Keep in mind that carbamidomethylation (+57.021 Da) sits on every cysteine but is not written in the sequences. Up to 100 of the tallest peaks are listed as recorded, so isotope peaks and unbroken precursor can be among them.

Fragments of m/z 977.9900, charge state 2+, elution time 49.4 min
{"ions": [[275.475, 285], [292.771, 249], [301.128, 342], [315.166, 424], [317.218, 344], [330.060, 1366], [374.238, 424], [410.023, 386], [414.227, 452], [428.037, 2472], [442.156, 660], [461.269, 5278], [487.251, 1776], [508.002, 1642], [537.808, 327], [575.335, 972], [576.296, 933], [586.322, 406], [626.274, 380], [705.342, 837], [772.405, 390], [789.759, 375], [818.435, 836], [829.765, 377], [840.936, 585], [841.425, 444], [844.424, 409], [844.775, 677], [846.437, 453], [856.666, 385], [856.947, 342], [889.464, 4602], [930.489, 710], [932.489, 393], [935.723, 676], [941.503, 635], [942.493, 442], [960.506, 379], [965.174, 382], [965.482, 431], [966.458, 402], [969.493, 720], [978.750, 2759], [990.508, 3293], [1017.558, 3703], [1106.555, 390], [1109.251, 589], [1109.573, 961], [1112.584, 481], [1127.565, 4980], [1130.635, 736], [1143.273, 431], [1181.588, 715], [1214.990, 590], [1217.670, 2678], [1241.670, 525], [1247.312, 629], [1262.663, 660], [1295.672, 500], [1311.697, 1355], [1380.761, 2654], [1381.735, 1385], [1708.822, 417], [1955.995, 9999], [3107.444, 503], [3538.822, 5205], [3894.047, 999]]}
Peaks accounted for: y5 = 575.335 | y9 = 990.508 | y10 = 1127.565 | y12 = 1311.697 | b10 = 965.482 | b12^2 = 576.296 | y9-NH3^2 = 487.251 | y10-H2O = 1109.573 | b5-H2O = 442.156 | b7-H2O = 626.274 | precursor-NH3^2 = 969.493
Peptide: EADGSIAALHSVNDLDVTK
Match confidence: high, 90%
Mods: none | Elemental formula: C82H135N23O32 | Precursor error: +0.6 ppm | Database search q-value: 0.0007 | Precursor neutral mass: 1953.965 Da

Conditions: The enzyme used for digestion was trypsin.